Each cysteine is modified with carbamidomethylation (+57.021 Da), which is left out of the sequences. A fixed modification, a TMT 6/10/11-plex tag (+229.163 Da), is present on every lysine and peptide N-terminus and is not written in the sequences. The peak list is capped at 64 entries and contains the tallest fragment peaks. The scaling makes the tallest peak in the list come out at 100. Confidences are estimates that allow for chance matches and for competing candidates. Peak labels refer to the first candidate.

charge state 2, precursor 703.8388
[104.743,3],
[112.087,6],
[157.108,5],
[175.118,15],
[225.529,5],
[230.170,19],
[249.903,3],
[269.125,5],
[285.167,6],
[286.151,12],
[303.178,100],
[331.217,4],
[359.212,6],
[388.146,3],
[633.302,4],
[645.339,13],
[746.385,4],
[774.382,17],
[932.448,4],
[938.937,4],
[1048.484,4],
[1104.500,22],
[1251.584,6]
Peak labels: [(175.118, "y1"), (303.178, "y2"), (633.302, "y6"), (359.212, "b1"), (645.339, "b4"), (774.382, "b5"), (932.448, "b7"), (1104.500, "b9"), (157.108, "y1-H2O"), (285.167, "y2-H2O"), (286.151, "y2-NH3"), (331.217, "a1"), (746.385, "a5"), (388.146, "int(SGDQ)"), (112.087, "imm(R-NH3)"), (230.170, "cleaved tag")]
Best hit: ETGQEASGDQR
Estimated confidence: 0.99
Modified residues: only the fixed ones
Theoretical neutral mass: 1405.6636 Da
Share of listed intensity explained: 89%
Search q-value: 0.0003
Organism: Homo sapiens
Order not shown by the fragments: T2-Q4, A6-S7, G8-D9

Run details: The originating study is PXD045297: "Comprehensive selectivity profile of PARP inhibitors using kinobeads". organism=Homo sapiens. Recorded for this sample: material: lysate mix of HEK293, K-562, HepG2 cells and placenta; method: kinobeads pull-down, TMT labelled. Protein digestion was performed with trypsin.